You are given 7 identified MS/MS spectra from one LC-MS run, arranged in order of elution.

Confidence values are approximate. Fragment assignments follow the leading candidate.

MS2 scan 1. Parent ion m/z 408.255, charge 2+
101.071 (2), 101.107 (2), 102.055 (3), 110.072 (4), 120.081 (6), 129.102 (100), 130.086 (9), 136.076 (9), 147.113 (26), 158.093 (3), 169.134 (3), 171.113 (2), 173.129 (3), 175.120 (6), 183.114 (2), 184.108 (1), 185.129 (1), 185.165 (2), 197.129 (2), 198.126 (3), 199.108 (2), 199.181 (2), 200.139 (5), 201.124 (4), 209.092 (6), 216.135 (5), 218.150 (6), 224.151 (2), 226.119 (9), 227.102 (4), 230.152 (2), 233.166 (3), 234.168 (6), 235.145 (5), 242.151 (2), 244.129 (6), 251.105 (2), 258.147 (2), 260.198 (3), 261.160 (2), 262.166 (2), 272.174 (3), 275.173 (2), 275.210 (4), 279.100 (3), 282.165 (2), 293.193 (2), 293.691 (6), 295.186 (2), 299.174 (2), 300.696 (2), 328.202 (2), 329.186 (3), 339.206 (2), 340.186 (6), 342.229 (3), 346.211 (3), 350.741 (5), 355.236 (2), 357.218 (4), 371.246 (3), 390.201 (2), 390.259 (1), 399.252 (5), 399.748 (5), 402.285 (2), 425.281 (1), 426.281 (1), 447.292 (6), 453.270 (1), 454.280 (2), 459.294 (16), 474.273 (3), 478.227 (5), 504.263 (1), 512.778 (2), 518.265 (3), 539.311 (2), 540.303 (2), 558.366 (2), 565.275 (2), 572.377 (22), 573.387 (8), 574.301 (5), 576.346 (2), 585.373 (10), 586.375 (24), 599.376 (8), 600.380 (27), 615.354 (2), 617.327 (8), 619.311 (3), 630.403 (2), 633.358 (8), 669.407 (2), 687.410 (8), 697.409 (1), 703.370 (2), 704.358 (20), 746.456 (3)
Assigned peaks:
147.11,y(1) +K
218.15,y(2) +A
346.21,y(3) +Q
459.29,y(4) +L
230.15,y(4)++
572.38,y(5) +I
350.74,y(6)++ +K
244.13,b(2) +DK
357.22,b(3) +I
129.10,y(1)-H2O
130.09,y(1)-NH3
200.14,y(2)-H2O
201.12,y(2)-NH3
328.20,y(3)-H2O
329.19,y(3)-NH3
342.23,y(6)-NH3++
226.12,b(2)-H2O
227.10,b(2)-NH3
339.21,b(3)-H2O
340.19,b(3)-NH3
453.27,b(4)-NH3
216.14,a(2)
399.25,prec-H2O++
355.24,ILQ internal
101.07,imm. Q
101.11,imm. K
Hits:
- DKILQAK (confidence 99%)
Molecular formula: C36H66N10O11
Calculated mass: 814.4913 Da
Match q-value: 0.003

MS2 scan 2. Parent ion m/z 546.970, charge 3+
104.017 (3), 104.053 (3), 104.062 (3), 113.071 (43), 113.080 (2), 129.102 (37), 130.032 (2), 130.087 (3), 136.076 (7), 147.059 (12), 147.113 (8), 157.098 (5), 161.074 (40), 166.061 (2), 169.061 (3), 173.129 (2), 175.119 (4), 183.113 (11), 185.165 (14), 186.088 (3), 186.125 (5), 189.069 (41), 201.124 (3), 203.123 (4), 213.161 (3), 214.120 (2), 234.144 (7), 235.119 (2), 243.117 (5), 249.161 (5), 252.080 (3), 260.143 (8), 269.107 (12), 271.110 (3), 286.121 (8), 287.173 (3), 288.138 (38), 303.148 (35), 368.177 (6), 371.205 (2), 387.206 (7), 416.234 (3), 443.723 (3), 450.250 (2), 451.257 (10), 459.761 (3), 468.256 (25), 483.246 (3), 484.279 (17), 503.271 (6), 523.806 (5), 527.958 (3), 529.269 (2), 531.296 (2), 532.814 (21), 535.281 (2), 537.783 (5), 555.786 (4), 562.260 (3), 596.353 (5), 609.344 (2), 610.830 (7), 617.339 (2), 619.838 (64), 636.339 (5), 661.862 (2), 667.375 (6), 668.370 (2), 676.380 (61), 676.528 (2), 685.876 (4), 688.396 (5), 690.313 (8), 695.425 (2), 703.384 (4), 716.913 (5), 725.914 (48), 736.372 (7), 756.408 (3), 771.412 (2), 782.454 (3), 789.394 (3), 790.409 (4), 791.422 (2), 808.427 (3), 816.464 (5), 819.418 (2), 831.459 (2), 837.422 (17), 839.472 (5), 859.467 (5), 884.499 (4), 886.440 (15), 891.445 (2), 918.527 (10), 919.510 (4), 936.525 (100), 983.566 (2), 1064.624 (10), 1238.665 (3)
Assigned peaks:
147.11,y(1) +K
234.14,y(2) +S
371.21,y(3) +H
468.26,y(4) +P
596.35,y(5) +K
695.43,y(6) +V
782.45,y(7) +S
839.47,y(8) +G
936.53,y(9) +P
1064.62,y(10) +K
532.81,y(10)++
1238.67,y(11) +C[+71.0371]
619.84,y(11)++
676.38,y(12)++ +I
451.26,y(12)+++
725.91,y(13)++ +V
484.28,y(13)+++
527.96,y(14)+++ +M
189.07,b(2) +GM
288.14,b(3) +V
703.38,b(13)++
129.10,y(1)-H2O
130.09,y(1)-NH3
450.25,y(4)-H2O
918.53,y(9)-H2O
919.51,y(9)-NH3
459.76,y(9)-H2O++
523.81,y(10)-H2O++
610.83,y(11)-H2O++
667.38,y(12)-H2O++
716.91,y(13)-H2O++
161.07,a(2)
260.14,a(3)
185.17,VI-CO internal
213.16,VI internal
235.12,PH internal
303.15,C[+71.0371]K internal
387.21,VIC[+71.0371] internal
416.23,IC[+71.0371]K internal
104.05,imm. M
Hits:
- GMVIC[+71.0371]KPGSVKPHSK (confidence 90%)

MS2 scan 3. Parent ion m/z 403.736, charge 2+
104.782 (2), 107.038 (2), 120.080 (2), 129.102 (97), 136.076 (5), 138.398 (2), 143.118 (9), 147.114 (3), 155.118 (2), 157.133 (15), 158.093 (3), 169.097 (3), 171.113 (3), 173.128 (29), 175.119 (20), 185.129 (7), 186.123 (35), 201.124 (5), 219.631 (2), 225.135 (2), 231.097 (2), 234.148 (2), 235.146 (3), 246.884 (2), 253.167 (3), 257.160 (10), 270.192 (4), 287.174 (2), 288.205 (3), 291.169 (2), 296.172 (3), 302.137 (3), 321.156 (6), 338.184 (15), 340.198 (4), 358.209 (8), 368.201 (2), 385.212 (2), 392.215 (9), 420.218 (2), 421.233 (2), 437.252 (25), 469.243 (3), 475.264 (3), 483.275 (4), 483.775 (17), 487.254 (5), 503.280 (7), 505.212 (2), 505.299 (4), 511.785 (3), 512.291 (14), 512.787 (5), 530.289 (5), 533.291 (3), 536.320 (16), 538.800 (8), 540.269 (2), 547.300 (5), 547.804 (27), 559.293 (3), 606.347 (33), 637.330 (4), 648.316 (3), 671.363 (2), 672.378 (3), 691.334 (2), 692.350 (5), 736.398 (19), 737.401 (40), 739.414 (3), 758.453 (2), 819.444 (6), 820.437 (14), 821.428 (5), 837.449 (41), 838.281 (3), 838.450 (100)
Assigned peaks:
147.11,y(1) +K
234.15,y(2) +S
291.17,y(3) +G
392.22,y(4) +T
505.30,y(5) +I
606.35,y(6) +T
201.12,b(2) +SI
129.10,y(1)-H2O
173.13,a(2)
Hits:
- SITITGSK (confidence 90%)
Molecular formula: C34H63N9O13
Calculated mass: 805.4545 Da
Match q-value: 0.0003

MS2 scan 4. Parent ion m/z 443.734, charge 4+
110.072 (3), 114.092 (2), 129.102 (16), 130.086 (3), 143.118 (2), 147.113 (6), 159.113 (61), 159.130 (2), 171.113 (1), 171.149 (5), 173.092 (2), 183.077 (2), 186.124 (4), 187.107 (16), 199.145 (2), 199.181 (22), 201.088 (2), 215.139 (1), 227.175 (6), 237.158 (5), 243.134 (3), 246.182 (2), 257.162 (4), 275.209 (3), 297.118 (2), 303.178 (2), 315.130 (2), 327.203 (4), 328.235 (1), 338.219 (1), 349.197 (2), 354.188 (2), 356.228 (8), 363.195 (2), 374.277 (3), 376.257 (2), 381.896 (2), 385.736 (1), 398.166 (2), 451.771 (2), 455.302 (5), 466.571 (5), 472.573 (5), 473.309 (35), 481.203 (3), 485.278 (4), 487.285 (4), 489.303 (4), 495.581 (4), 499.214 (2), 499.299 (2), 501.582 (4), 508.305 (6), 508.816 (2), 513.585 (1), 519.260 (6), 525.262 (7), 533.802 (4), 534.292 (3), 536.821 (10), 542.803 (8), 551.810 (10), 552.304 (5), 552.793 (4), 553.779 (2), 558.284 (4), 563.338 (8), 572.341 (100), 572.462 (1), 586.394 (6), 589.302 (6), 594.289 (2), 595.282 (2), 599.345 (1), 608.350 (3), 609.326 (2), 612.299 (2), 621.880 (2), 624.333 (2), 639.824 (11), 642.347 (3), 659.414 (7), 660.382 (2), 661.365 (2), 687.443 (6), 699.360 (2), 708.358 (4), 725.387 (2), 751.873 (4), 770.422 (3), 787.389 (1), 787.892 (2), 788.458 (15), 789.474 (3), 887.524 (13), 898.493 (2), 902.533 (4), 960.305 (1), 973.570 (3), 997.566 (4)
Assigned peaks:
303.18,y(2) +QR
553.78,y(8)++
589.30,y(9)++ +A
639.82,y(10)++ +T
708.36,y(11)++ +H
472.57,y(11)+++
751.87,y(12)++ +S
501.58,y(12)+++
787.39,y(13)++ +A
525.26,y(13)+++
558.28,y(14)+++ +V
199.15,b(2) +VV
171.15,a(2)
110.07,imm. H
787.89,y(13)++ M+1
Hits:
- VVASHTAIFREEEQR (confidence 90%)
Molecular formula: C76H122N24O25
Calculated mass: 1770.9013 Da
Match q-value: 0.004
Probable second peptide in the scan: LIEANTTIPTKK/3 at m/z 443.60, with y(1) 147.11, b(2) 227.18, y(2) 275.21, y(3) 376.26, y(4) 473.31, y(5) 586.39, b(6) 642.35, y(6) 687.44, y(8) 902.53, y(9) 973.57

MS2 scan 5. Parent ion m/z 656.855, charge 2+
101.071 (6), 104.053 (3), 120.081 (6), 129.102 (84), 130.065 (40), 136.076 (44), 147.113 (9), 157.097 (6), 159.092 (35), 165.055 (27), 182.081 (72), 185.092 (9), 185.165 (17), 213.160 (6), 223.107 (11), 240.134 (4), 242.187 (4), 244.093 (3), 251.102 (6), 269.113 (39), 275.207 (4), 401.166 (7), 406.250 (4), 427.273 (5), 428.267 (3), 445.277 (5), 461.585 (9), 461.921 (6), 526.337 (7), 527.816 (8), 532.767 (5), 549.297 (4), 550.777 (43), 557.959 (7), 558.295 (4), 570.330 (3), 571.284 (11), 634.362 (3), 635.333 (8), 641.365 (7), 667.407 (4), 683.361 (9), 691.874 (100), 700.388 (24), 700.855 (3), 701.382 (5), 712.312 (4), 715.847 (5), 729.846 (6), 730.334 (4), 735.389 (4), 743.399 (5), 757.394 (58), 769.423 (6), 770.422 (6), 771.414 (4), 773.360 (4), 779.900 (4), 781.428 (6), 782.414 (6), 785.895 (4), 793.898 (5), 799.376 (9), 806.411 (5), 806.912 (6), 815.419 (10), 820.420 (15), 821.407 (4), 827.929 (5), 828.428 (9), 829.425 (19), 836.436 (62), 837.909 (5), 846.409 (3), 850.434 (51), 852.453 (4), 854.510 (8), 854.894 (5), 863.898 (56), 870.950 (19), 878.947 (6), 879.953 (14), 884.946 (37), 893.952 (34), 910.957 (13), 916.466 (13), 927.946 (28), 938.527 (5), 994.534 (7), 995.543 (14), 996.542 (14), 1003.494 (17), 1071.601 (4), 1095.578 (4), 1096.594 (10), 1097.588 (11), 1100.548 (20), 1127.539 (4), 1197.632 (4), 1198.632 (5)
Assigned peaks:
147.11,y(1) +K
700.39,y(6)
815.42,y(7) +D
916.47,y(8) +T
1003.49,y(9) +S
1100.55,y(10) +P
550.78,y(10)++
213.16,b(2) +VI
129.10,y(1)-H2O
683.36,y(6)-NH3
185.17,a(2)
Hits:
- VIPSTDPVDLEK (confidence 90%)
Molecular formula: C58H97N13O21
Calculated mass: 1311.6922 Da
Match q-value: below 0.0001
Probable second peptide in the scan: KQAVVDQTTGGVDFLMKK/3 at m/z 655.69, with y(2) 275.21, y(3) 406.25, b(5) 526.34, b(6) 641.37, b(7) 769.42, y(6) 781.43, y(9) 994.53

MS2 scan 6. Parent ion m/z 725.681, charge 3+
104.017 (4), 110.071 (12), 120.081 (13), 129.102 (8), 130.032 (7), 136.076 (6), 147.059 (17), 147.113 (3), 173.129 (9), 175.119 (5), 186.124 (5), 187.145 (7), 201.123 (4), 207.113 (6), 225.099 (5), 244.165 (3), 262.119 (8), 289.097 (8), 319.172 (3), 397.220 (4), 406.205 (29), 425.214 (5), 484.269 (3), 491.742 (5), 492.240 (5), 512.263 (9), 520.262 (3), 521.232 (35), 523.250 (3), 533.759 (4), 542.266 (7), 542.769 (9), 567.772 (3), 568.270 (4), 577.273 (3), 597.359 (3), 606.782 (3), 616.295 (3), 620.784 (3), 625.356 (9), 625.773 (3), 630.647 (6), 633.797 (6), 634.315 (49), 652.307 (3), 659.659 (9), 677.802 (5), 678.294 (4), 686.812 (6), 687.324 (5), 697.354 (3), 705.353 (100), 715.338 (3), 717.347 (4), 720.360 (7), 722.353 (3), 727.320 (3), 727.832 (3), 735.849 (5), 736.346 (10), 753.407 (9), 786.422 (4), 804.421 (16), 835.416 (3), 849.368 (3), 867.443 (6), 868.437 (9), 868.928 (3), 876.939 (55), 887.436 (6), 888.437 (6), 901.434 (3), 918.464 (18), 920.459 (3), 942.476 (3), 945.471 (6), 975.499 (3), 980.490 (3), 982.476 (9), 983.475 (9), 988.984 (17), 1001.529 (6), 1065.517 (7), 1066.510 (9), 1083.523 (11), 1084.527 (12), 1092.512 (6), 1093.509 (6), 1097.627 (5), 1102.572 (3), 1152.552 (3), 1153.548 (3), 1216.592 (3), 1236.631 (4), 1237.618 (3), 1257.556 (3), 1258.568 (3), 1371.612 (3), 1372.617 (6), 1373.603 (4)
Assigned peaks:
175.12,y(1) +R
319.17,y(3) +SG
406.21,y(4) +S
521.23,y(5) +D
634.32,y(6) +L
705.35,y(7) +A
804.42,y(8) +V
918.46,y(9) +N
1092.51,y(10) +C[+71.0371]
262.12,b(2) +FN
512.26,b(4) +IH
753.41,b(6) +IQ
867.44,b(7) +N
982.48,b(8) +D
491.74,b(8)++
1083.52,b(9) +T
542.27,b(9)++
1371.61,b(11) +C[+71.0371]N
735.85,b(12)++ +V
901.43,y(9)-NH3
1065.52,b(9)-H2O
677.80,b(11)-NH3++
484.27,a(4)
289.10,C[+71.0371]N internal
110.07,imm. H
120.08,imm. F
492.24,b(8)++ M+1
542.77,b(9)++ M+1
983.48,b(8) M+1
1084.53,b(9) M+1
1093.51,y(10) M+1
Hits:
- FNIHIQNDTC[+71.0371]NVALDSSGR (confidence 90%)

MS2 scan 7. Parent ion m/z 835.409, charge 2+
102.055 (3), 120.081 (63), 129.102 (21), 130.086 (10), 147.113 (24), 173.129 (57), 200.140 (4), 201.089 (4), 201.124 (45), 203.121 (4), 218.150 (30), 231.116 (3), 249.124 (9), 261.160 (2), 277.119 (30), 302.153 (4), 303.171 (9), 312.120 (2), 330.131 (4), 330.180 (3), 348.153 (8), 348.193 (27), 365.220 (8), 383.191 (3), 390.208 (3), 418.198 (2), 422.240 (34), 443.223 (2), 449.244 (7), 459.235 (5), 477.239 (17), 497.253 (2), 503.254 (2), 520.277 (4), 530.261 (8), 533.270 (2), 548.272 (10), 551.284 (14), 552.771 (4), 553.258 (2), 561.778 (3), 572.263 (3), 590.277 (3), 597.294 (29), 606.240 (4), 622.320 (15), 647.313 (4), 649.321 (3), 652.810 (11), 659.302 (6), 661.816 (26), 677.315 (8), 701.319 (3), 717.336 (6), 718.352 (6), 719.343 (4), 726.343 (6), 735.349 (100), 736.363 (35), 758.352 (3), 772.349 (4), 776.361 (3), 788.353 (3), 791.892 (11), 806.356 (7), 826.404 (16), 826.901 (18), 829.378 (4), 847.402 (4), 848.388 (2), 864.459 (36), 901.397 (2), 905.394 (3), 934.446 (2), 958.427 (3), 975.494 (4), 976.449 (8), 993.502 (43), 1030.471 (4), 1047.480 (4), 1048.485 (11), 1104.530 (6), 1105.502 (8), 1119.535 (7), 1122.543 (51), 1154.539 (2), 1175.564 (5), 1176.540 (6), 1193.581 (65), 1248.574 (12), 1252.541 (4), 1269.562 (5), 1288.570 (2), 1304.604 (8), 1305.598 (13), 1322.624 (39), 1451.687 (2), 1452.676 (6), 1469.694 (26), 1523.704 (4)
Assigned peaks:
147.11,y(1) +K
218.15,y(2) +A
365.22,y(3) +F
422.24,y(4) +G
551.28,y(5) +E
622.32,y(6) +A
736.36,y(7) +N
864.46,y(8) +K
993.50,y(9) +E
497.25,y(9)++
1122.54,y(10) +E
561.78,y(10)++
1193.58,y(11) +A
597.29,y(11)++
1322.62,y(12) +E
661.82,y(12)++
1469.69,y(13) +F
735.35,y(13)++
791.89,y(14)++ +L
201.12,b(2) +SL
348.19,b(3) +F
477.24,b(4) +E
548.27,b(5) +A
677.32,b(6) +E
806.36,b(7) +E
934.45,b(8) +K
1119.54,b(10) +NA
1248.57,b(11) +E
1305.60,b(12) +G
1452.68,b(13) +F
1523.70,b(14) +A
129.10,y(1)-H2O
130.09,y(1)-NH3
200.14,y(2)-H2O
533.27,y(5)-H2O
718.35,y(7)-H2O
719.34,y(7)-NH3
975.49,y(9)-H2O
1104.53,y(10)-H2O
552.77,y(10)-H2O++
553.26,y(10)-NH3++
1175.56,y(11)-H2O
1304.60,y(12)-H2O
652.81,y(12)-H2O++
1451.69,y(13)-H2O
726.34,y(13)-H2O++
330.18,b(3)-H2O
530.26,b(5)-H2O
659.30,b(6)-H2O
788.35,b(7)-H2O
1288.57,b(12)-NH3
173.13,a(2)
449.24,a(4)
520.28,a(5)
649.32,a(6)
826.40,prec-H2O++
826.90,prec-NH3++
201.09,EA internal
249.12,FE-CO internal
261.16,LF internal
277.12,FE internal
312.12,EAE-H2O internal
330.13,EAE internal
348.15,FEA internal
443.22,EKNA internal
102.06,imm. E
120.08,imm. F
Hits:
- SLFEAEEKNAEGFAK (confidence 99%)
Molecular formula: C74H112N18O26
Calculated mass: 1668.7995 Da
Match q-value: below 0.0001

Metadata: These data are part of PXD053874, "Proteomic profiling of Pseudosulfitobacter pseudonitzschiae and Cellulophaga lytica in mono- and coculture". Organisms in this study: Cellulophaga lytica and Pseudosulfitobacter pseudonitzschiae. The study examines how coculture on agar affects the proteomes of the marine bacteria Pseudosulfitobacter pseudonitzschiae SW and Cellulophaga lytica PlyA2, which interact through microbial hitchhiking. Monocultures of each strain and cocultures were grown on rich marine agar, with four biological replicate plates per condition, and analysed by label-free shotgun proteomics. Experimental condition: material: cells from agar colonies; medium: RMAR agar (1.2% agar). The enzyme used for digestion was trypsin. The measurements used Orbitrap Exploris 480 as the mass spectrometer and HCD for fragmentation.